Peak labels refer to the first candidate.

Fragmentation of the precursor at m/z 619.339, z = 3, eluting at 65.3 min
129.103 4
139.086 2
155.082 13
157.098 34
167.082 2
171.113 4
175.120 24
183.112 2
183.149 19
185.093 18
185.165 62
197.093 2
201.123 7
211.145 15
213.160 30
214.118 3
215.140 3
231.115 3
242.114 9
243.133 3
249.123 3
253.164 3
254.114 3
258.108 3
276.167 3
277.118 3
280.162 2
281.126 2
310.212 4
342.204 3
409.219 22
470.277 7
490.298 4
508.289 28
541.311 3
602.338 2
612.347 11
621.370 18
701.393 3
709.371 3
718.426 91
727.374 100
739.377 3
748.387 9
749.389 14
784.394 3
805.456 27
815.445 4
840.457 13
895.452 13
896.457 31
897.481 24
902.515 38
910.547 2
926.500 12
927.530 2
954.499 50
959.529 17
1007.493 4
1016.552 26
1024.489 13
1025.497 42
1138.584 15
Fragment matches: 175.120 (y1) | 409.219 (y3) | 508.289 (y4) | 621.370 (y5) | 718.426 (y6) | 805.456 (y7) | 902.515 (y8) | 959.529 (y9) | 1016.552 (y10) | 470.277 (b4) | 541.311 (b5) | 612.347 (b6) | 727.374 (b7) | 840.457 (b8) | 897.481 (b9) | 954.499 (b10) | 1138.584 (b12) | 701.393 (y6-NH3) | 749.389 (y15-H2O++) | 253.164 (b2-NH3) | 709.371 (b7-H2O) | 926.500 (a10) | 155.082 (int GP) | 157.098 (int PS-CO) | 167.082 (int PS-H2O) | 171.113 (int LG) | 183.149 (int PL-CO) | 185.093 (int PS) | 211.145 (int PL) | 242.114 (int GPS) | 258.108 (int AAD) | 310.212 (int PLV)
Sequence: LRAEAADLGGPSPLVSFR - 0.99
Calculated mass: 1854.9952 Da; Cleavages seen: 13 of 17; Observed mass: 1854.995 Da; Stretches of unproven order: L1-E4, S16-F17
Further peaks fit a co-eluting peptide: VLEFEETLTR (2+, m/z 618.83): 213.160 (b2) | 276.167 (y2) | 342.204 (b3) | 490.298 (y4) | 748.387 (y6) | 895.452 (y7) | 1024.489 (y8)

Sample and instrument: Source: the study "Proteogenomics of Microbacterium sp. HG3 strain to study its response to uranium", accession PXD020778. Sample source (organism): Microbacterium sp. Sample conditions: strain: HG3. Proteolysis: trypsin. MS/MS acquired on Q Exactive HF.